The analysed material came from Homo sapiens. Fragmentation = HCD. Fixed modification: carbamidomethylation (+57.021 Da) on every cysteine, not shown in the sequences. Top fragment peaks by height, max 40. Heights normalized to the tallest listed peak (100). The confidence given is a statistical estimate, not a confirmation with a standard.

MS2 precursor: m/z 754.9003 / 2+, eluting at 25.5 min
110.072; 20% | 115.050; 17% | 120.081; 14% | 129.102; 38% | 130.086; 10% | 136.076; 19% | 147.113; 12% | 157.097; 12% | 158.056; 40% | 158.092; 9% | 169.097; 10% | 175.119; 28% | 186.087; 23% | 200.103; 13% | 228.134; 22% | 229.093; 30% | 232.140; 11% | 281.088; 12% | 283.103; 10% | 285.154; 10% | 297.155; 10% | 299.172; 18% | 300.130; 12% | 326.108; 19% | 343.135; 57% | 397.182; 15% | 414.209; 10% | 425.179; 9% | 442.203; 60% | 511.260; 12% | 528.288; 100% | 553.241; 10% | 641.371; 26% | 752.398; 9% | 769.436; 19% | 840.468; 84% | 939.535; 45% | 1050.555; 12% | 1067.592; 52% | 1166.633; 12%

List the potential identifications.
[Carbamyl]-NANVQVAQLPAQGR (confidence 99%)

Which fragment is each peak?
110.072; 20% [unknown] | 115.050; 17% [unknown] | 120.081; 14% [unknown] | 129.102; 38% [unknown] | 130.086; 10% [unknown] | 136.076; 19% [unknown] | 147.113; 12% [unknown] | 157.097; 12% [unknown] | 158.056; 40% [b1] | 158.092; 9% [y1-NH3] | 169.097; 10% [int(PA)] | 175.119; 28% [y1] | 186.087; 23% [int(AN)] | 200.103; 13% [int(AQ)] | 228.134; 22% [int(VQ)] | 229.093; 30% [b2] | 232.140; 11% [y2] | 281.088; 12% [unknown] | 283.103; 10% [unknown] | 285.154; 10% [int(ANV)] | 297.155; 10% [int(PAQ)] | 299.172; 18% [int(QVA)] | 300.130; 12% [unknown] | 326.108; 19% [b3-NH3] | 343.135; 57% [b3] | 397.182; 15% [unknown] | 414.209; 10% [y4-NH3] | 425.179; 9% [b4-NH3] | 442.203; 60% [b4] | 511.260; 12% [y5-NH3] | 528.288; 100% [y5] | 553.241; 10% [b5-NH3] | 641.371; 26% [y6] | 752.398; 9% [y7-NH3] | 769.436; 19% [y7] | 840.468; 84% [y8] | 939.535; 45% [y9] | 1050.555; 12% [unknown] | 1067.592; 52% [y10] | 1166.633; 12% [unknown]

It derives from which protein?
Neutrophil elastase (ELANE, P08246), residues 130 to 143.

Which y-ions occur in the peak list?
y1, y2, y5, y6, y7, y8, y9 and y10.

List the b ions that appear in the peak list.
b1, b2, b3 and b4.

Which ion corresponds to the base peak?
You are looking at y5 at m/z 528.288, which corresponds to the last 5 residues (PAQGR), charge 1+.